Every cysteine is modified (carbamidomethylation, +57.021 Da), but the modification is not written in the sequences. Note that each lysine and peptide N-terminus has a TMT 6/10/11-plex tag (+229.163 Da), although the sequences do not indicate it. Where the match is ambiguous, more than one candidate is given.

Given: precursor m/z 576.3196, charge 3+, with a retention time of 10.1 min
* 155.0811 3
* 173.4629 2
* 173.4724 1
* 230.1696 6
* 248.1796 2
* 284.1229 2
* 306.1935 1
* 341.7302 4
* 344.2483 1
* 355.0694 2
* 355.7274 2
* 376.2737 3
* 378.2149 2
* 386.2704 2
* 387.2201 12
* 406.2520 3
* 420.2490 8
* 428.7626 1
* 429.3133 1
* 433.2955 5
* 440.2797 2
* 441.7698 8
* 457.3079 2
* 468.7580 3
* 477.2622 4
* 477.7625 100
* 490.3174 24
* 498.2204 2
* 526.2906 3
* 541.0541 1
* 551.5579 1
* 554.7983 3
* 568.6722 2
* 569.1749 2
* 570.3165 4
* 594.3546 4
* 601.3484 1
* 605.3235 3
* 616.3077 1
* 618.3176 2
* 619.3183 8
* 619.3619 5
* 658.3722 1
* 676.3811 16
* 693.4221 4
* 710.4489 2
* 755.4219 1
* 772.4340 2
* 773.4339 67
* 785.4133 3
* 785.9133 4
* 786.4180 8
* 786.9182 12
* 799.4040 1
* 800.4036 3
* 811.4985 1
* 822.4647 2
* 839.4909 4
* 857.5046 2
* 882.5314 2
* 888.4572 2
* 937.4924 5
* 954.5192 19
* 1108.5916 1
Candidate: RAPGVEDPGEGGK (confident)
Modifications: only the fixed ones | Chemical formula: C68[13C]8H125N19[15N]2O24 | Calculated monoisotopic mass: 1725.9415 Da | Intensity explained: 81% | Bonds covered: 11 of 12 | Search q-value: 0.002 | Protein: Uncharacterized protein (CTHT_0020030, G0S382) | Position in protein: 482-494 | Protein's organism: Chaetomium thermophilum | Measured neutral mass: 1725.937 Da | Residues whose order the peaks leave open: P3-G4
Fragment matches:
b(7)²⁺ 477.7625
y(6) 773.4339
y(3) 490.3174
b(7) 954.5192
y(5) 676.3811
y(6)²⁺ 387.2201
b(6)²⁺ 420.2490
b(10)²⁺ 619.3183
tag ion 230.1696
b(7)-NH3 937.4924
y(4) 619.3619
y(2) 433.2955
b(4)-NH3 594.3546
b(6) 839.4909
precursor-H2O³⁺ 570.3165
b(5)-NH3 693.4221
b(9)²⁺ 554.7983
y(1) 376.2737
internal-PG 155.0811
b(8)²⁺ 526.2906
b(7)-H2O²⁺ 468.7580
y(7) 888.4572
b(1) 386.2704
b(5) 710.4489
b(6)-NH3 822.4647
internal-PGE 284.1229
b(2)-NH3 440.2797
internal-PGVED 498.2204
b(5)²⁺ 355.7274
y(6)-H2O²⁺ 378.2149
b(2) 457.3079
a(6) 811.4985
y(5)-H2O 658.3722
a(2) 429.3133
b(9) 1108.5916
y(6)-H2O 755.4219
y(4)-H2O 601.3484
b(4)²⁺ 306.1935

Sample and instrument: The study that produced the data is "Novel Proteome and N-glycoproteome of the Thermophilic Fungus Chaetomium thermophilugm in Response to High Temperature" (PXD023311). The sample is from Thermochaetoides thermophila. Conditions of this sample: strain: CGMCC 3.17990; material: mycelium; medium: CCM medium; time: 3 days growth; temperature: 30, 50 and 55 °C mixed in one TMT set; fraction: 7. The proteins underwent trypsin digestion. Tandem mass spectra were obtained on Q Exactive Plus by means of HCD fragmentation.